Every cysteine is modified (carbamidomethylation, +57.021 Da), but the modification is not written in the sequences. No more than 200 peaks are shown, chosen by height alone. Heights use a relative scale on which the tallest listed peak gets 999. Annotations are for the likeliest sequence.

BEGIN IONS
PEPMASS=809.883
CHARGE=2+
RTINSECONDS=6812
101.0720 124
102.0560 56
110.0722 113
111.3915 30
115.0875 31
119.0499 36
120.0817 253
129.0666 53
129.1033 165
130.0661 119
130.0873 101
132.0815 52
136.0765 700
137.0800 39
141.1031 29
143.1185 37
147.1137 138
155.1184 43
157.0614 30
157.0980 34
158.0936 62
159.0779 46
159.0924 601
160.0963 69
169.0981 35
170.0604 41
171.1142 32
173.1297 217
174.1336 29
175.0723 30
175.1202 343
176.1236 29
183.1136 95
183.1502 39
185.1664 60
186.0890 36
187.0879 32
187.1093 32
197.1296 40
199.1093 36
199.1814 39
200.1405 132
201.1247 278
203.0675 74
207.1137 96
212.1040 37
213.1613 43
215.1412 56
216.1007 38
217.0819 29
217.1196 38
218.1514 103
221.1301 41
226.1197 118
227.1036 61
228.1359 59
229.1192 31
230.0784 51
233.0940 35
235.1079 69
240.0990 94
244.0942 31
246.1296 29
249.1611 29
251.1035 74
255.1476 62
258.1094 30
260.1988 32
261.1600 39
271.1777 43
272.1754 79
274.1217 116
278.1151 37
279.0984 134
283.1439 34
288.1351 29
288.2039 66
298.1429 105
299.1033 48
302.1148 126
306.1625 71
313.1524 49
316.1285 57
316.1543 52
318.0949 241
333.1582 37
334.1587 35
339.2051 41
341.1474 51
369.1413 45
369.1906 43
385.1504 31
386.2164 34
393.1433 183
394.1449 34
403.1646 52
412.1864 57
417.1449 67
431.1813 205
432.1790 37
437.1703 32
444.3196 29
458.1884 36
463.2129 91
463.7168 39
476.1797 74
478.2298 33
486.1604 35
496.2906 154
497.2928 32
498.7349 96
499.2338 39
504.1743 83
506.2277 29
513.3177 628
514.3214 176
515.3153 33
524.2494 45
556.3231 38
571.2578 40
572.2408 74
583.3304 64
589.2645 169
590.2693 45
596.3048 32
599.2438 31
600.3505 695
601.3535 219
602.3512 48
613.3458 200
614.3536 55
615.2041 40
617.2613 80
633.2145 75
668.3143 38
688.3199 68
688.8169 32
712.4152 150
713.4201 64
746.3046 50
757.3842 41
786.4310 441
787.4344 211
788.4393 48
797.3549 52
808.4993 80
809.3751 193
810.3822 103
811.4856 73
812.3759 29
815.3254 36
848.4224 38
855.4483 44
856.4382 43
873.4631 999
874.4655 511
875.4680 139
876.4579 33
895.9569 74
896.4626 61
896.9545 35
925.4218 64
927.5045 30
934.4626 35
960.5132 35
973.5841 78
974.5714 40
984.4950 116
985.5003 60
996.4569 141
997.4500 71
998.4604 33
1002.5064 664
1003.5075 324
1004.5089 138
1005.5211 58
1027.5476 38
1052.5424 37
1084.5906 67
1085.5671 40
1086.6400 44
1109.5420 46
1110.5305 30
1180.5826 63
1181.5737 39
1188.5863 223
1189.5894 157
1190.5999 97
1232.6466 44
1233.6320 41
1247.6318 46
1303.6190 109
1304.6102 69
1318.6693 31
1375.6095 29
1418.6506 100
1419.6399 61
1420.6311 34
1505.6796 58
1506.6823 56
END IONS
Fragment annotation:
imm(Q) 101.0720
imm(E) 102.0560
y1-NH3 158.0936
imm(W) 159.0924
imm(W) M+1 160.0963
a2 173.1297
a2 M+1 174.1336
internal-SD-CO 175.0723
y1 175.1202
y1 M+1 176.1236
b2-H2O 183.1136
b2 201.1247
internal-SD 203.0675
internal-ES 217.0819
internal-PQ 226.1197
y2-NH3 271.1777
internal-SW 274.1217
internal-WE-CO 288.1351
y2 288.2039
b3-H2O 298.1429
internal-DW 302.1148
internal-SPQ 313.1524
internal-WE 316.1285
b3 316.1543
internal-SDD 318.0949
internal-PQI 339.2051
internal-WES-H2O 385.1504
internal-WES 403.1646
internal-DDW 417.1449
b4 431.1813
y4-NH3 496.2906
y4-NH3 M+1 497.2928
internal-WSPQ 499.2338
internal-SDDW 504.1743
y4 513.3177
y4 M+1 514.3214
a5 589.2645
a5 M+1 590.2693
b5-H2O 599.2438
y5 600.3505
y5 M+1 601.3535
y5 M+2 602.3512
b5 617.2613
b6 746.3046
y6 786.4310
y6 M+1 787.4344
y6 M+2 788.4393
b7-H2O 815.3254
y7-H2O 855.4483
y7-NH3 856.4382
y7 873.4631
y7 M+1 874.4655
y7 M+2 875.4680
y8-H2O 984.4950
y8-H2O M+1 985.5003
y8 1002.5064
y8 M+1 1003.5075
y8 M+2 1004.5089
y8 M+3 1005.5211
y9 1188.5863
y9 M+1 1189.5894
y9 M+2 1190.5999
y10 1303.6190
y11 1418.6506
y12 1505.6796
y12 M+1 1506.6823
Peptide: LSDDWESWSPQIR - 0.99
PTMs: none
Monoisotopic mass: 1617.7423 Da
Cleavages seen: 11 of 12
From protein: I-AAA protease (YME1, A0A1D8PME0)
Organism: Candida albicans
Neutral mass: 1617.751 Da

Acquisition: The sample is from Candida albicans. Sample details: material: isolated mitochondria; extract: FASP trypsin digest. Peptides were produced with trypsin as the protease. Tandem mass spectra were obtained on LTQ Orbitrap Elite by means of HCD fragmentation.